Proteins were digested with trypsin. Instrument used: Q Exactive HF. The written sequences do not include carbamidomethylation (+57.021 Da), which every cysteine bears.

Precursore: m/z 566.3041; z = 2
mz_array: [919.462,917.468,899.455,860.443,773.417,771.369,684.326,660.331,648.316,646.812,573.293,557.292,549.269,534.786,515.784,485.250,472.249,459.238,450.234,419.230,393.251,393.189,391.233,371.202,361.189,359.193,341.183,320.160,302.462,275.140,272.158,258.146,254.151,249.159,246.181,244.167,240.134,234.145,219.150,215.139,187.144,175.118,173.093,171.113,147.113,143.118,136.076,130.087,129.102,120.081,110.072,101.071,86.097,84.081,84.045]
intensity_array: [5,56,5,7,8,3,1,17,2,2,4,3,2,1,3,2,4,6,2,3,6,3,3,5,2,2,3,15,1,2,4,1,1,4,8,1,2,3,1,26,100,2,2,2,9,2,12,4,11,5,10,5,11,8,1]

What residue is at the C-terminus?
It is lysine (K).

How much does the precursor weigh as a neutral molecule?
1130.594 Da, from (m/z − 1.00728) × 2.

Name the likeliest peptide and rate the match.
1. TLGSLSTTHSK (confidence 0.99)

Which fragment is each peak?
187.144  a(2)
917.468  y(9)
215.139  b(2)
660.331  y(6)
129.102  y(1)-H2O
86.097  immonium L/I
110.072  immonium H
147.113  y(1)
84.081  immonium K-NH3
773.417  y(7)
860.443  y(8)
459.238  y(9)(2+)
899.455  y(9)-H2O
371.202  y(3)
130.087  y(1)-NH3
272.158  b(3)
573.293  y(5)
472.249  y(4)
341.183  b(4)-H2O
234.145  y(2)
515.784  y(10)(2+)
557.292  precursor-H2O(2+)
359.193  b(4)
171.113  LG internal
450.234  y(9)-H2O(2+)
143.118  LG-CO internal
240.134  LGS-H2O internal
254.151  b(3)-H2O
244.167  a(3)
258.146  LGS internal

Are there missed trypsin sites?
No site was missed.

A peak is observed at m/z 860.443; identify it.
Peak at m/z 860.443, assigned y(8): the last 8 residues (SLSTTHSK), charge 1+.

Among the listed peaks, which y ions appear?
y1, y2, y3, y4, y5, y6, y7, y8, y9 and y10.

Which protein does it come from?
(S)-3-amino-2-methylpropionate transaminase (A0A7M7LMN5), residues 212 to 222.